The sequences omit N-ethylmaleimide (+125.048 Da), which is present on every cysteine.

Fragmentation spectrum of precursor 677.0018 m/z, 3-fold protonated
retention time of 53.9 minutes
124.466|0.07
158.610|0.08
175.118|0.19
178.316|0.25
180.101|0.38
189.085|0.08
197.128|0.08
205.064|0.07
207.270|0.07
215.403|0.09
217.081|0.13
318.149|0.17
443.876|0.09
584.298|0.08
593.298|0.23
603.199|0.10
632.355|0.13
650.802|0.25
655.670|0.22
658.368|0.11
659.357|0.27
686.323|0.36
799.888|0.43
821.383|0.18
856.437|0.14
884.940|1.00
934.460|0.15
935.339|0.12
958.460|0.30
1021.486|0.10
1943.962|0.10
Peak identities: 175.118 y1; 821.383 y7; 934.460 y8; 593.298 y11^2; 650.802 y12^2; 686.323 y13^2; 799.888 y15^2; 856.437 y16^2; 884.940 y17^2; 318.149 b3; 658.368 b6; 958.460 b10; 197.128 b2-CH4SO; 655.670 p-CH4SO^3; 205.064 int(M(+15.99)G)
Rank 1: IM(+15.99)GLNLADGGHLTH(+15.99)GAYTR [0.65]
Measured neutral mass: 2027.984 Da

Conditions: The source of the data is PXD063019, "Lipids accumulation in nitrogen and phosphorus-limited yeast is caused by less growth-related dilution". The study's record names Yarrowia lipolytica and Rhodotorula toruloides. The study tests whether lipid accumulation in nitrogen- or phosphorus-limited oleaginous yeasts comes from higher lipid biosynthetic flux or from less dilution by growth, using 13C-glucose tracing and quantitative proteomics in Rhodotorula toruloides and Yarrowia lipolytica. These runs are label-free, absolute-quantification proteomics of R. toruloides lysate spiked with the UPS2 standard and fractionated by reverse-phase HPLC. The protease used was trypsin. Fragmentation mode: HCD.